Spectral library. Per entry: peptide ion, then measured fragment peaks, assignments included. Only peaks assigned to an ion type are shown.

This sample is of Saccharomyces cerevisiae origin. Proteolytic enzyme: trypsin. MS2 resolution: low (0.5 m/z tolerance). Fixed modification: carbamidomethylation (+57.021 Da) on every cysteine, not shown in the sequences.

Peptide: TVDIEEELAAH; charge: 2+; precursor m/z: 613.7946
201.17 [101] (b2)
288.25 [156] (a3)
316.19 [804] (b3)
411.28 [260] (y4 or b4-H2O)
429.27 [272] (b4)
522.31 [129] (y5-H2O)
540.31 [315] (y5)
558.32 [101] (b5)
604.84 [91] (precursor-H2O(2+))
669.36 [362] (y6)
780.38 [107] (y7-H2O)
798.40 [1000] (y7)
799.40 [348] (y7+i)
911.48 [599] (y8)
1008.51 [119] (y9-H2O)
1026.52 [748] (y9)
1027.51 [486] (y9+i)
Conf.: 0.99